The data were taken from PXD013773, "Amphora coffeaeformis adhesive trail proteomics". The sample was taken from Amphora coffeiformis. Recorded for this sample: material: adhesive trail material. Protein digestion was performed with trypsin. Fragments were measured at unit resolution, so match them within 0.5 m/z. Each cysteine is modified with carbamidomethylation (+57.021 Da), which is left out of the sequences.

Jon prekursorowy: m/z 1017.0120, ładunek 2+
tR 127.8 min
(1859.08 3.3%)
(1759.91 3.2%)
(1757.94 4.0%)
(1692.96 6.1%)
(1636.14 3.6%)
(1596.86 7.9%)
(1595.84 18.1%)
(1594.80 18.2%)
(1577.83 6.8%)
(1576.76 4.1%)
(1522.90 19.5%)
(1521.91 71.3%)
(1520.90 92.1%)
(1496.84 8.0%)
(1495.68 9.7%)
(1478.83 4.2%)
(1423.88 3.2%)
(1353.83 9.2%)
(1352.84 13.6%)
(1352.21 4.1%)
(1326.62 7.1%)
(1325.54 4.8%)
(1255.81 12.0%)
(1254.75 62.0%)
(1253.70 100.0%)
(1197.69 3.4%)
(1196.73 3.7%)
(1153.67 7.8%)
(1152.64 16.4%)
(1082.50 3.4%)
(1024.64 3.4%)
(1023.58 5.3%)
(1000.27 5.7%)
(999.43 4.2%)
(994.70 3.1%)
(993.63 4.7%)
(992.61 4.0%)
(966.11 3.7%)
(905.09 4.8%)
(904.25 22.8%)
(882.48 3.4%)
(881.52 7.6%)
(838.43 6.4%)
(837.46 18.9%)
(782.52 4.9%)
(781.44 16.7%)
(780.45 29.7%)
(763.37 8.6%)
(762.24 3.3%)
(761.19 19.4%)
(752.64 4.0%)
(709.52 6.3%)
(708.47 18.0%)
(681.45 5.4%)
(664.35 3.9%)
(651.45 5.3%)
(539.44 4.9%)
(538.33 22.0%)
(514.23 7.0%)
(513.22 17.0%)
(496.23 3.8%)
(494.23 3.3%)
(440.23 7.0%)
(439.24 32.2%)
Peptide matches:
- LINGDPAVTEGEEGLVYTR: secure, 99%
Elemental formula: C88H141N23O32 | Theoretical neutral mass: 2032.0113 Da | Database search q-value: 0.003 | Species: Amphora coffeiformis | Observed mass: 2032.009 Da
Assignments: y_3 = 439.24; y_3 M+1 = 440.23; b_5-17 = 496.23; b_5 = 513.22; b_5 M+1 = 514.23; y_4 = 538.33; y_4 M+1 = 539.44; y_5 = 651.45; b_7-17 = 664.35; b_7 = 681.45; y_6 = 708.47; y_6 M+1 = 709.52; y_14^2 = 761.19; b_8-17 = 763.37; b_8 = 780.45; b_8 M+1 = 781.44; y_7 = 837.46; y_7 M+1 = 838.43; b_9 = 881.52; b_9 M+1 = 882.48; y_17^2 = 904.25; b_10-18 = 992.61; b_10-17 = 993.63; b_10-17 M+1 = 994.70; y_9 = 1023.58; y_9 M+1 = 1024.64; y_10 = 1152.64; y_10 M+1 = 1153.67; b_12 = 1196.73; b_12 M+1 = 1197.69; y_11 = 1253.70; y_11 M+1 = 1254.75; b_13 = 1325.54; y_12 = 1352.84; y_12 M+1 = 1353.83; y_13 = 1423.88; b_15-17 = 1478.83; b_15 = 1495.68; b_15 M+1 = 1496.84; y_14 = 1520.90; y_14 M+1 = 1521.91; b_16-18 = 1576.76; b_16-17 = 1577.83; b_16 = 1594.80; b_16 M+1 = 1595.84; y_16 = 1692.96; b_17 = 1757.94; b_18 = 1859.08